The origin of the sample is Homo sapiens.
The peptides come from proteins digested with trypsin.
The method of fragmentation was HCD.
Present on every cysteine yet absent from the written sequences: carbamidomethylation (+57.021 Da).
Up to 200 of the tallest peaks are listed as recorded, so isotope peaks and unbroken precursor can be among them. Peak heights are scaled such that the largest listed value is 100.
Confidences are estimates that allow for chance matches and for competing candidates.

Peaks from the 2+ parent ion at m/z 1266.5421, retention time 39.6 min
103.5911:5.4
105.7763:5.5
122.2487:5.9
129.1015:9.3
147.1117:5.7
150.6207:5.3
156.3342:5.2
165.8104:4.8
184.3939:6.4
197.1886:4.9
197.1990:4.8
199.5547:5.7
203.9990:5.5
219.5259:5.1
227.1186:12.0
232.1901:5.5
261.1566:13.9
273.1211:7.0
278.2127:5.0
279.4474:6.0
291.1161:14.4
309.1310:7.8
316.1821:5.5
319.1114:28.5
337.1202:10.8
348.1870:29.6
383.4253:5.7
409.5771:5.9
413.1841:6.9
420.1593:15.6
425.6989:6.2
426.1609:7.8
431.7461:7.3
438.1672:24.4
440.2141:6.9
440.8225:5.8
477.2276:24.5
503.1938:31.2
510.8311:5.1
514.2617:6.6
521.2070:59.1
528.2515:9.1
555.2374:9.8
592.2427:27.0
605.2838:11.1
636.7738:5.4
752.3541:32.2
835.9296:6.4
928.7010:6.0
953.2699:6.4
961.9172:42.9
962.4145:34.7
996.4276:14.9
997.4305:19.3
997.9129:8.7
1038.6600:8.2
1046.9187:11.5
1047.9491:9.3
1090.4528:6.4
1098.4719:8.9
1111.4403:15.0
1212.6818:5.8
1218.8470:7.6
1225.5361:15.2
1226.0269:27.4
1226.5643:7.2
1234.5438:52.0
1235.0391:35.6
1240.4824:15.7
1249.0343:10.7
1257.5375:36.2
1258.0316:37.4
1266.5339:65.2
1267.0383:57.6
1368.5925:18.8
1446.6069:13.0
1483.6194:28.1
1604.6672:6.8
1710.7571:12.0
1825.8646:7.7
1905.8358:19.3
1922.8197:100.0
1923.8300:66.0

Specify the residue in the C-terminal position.
K, that is, lysine.

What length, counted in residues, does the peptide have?
Residues: 21.

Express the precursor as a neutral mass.
Computed: 2531.070 Da. Method: (m/z − 1.00728) × 2.

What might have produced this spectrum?
(ac)-M(ox)FTTAPDQVDKEDEDFQESNK [secure]

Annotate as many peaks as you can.
129.1015 y1-H2O | 147.1117 y1 | 261.1566 y2 | 273.1211 b2-CH4SO | 309.1310 a2 | 319.1114 b2-H2O | 337.1202 b2 | 348.1870 y3 | 420.1593 b3-H2O | 438.1672 b3 | 440.2141 int PDQV | 477.2276 y4 | 521.2070 b4-H2O | 555.2374 int PDQVD | 592.2427 b5-H2O | 605.2838 y5 | 752.3541 y6 | 961.9172 y16++ | 962.4145 y16++ M+1 | 996.4276 y8 | 997.4305 y17++ | 1047.9491 y18++ | 1098.4719 y19++ | 1111.4403 y9 | 1240.4824 y10 | 1257.5375 parent-H2O++ | 1258.0316 parent-H2O++ M+1 | 1266.5339 parent++ | 1267.0383 parent++ M+1 | 1368.5925 y11 | 1483.6194 y12 | 1710.7571 y14 | 1905.8358 y16-NH3 | 1922.8197 y16 | 1923.8300 y16 M+1

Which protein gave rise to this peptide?
Ceruloplasmin (CP, P00450), residues 599 to 619.